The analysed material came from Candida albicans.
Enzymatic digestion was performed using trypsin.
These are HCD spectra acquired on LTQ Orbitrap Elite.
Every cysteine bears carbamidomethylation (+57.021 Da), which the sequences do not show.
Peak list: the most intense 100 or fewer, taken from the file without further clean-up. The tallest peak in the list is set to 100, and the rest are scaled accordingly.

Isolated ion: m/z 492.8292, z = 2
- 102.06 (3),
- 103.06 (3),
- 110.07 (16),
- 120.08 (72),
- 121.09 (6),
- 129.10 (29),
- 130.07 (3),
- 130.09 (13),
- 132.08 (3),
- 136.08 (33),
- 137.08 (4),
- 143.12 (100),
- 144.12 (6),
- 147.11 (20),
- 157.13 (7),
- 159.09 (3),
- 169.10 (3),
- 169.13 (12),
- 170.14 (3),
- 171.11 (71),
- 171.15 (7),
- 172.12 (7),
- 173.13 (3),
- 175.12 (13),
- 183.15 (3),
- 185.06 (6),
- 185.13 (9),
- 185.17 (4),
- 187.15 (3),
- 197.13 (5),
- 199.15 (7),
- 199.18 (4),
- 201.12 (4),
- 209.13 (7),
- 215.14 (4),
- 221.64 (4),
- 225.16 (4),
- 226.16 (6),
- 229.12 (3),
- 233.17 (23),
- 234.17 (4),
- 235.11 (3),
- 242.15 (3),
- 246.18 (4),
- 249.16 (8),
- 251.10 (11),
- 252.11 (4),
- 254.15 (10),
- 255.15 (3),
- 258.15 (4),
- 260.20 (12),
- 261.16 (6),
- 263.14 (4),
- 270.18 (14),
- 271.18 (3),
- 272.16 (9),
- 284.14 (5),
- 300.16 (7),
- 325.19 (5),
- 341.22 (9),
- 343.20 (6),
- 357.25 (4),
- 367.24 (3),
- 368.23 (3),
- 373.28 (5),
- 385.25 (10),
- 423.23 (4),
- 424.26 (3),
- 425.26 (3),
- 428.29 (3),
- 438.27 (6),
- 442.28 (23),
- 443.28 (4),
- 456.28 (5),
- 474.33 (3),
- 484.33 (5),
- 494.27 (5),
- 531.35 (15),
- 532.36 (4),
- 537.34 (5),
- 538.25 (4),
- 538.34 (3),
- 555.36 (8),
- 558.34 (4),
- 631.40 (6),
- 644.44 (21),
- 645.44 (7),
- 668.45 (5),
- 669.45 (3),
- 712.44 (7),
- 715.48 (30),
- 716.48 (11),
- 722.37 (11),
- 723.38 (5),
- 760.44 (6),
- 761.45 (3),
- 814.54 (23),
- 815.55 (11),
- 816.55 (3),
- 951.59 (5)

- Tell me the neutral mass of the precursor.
  With 1.00728 as the proton mass, (m/z − 1.00728) × 2 = 983.644 Da.

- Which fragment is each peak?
  y1 +K 147.11
y2 +I 260.20
y3 +L 373.28
y4 +T 474.33
y5 +G 531.35
y6 +L 644.44
y7 +A 715.48
y8 +V 814.54
b2 +AV 171.11
b3 +V 270.18
b4 +A 341.22
y1-H2O 129.10
y1-NH3 130.09
a2 143.12
ALG internal 242.15
LGT-H2O internal 254.15
LGT internal 272.16
ALGT internal 343.20
a2 iso1 144.12
b2 iso1 172.12
b3 iso1 271.18
y5 iso1 532.36
y6 iso1 645.44
y7 iso1 716.48
y8 iso1 815.55
y8 iso2 816.55

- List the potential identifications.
  AVVALGTLIK
P(correct): 99%

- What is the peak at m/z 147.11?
  m/z 147.11 is labelled y1, which refers to the last residue (K), charge 1+.

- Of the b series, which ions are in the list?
  b2, b3 and b4.

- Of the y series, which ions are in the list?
  y1, y2, y3, y4, y5, y6, y7 and y8.

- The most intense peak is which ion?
  m/z 143.12 represents a2, namely the first 2 residues (AV), charge 1+, minus CO.